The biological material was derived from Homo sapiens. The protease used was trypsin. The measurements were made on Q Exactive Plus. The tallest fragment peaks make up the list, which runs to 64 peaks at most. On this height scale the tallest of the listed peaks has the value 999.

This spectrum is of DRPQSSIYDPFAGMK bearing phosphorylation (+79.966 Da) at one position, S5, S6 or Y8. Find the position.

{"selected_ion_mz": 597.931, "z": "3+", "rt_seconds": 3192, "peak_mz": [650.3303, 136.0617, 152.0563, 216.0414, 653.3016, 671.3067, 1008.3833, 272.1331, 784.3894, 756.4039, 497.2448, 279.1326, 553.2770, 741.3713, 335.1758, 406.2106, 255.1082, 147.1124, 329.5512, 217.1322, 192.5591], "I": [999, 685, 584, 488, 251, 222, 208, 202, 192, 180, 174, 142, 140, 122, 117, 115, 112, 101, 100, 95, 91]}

Y8 accounts for b6 at 671.3067, b7 at 784.3894 and y8 at 1008.3833, which S6 cannot do. Ion evidence (b6 at 671.3067, b7 at 784.3894 and y8 at 1008.3833) fits Y8, not S5. The modification lies on Y8, hence DRPQSSIY[Phospho]DPFAGMK.

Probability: 0.99
Fragment annotation: 147.1124 is y1; 335.1758 is y3; 406.2106 is y4; 553.2770 is y5; 650.3303 is y6; 1008.3833 is y8; 272.1331 is b2; 497.2448 is b4; 671.3067 is b6; 784.3894 is b7; 255.1082 is b2-NH3; 653.3016 is b6-H2O; 216.0414 is imm. Y(ph)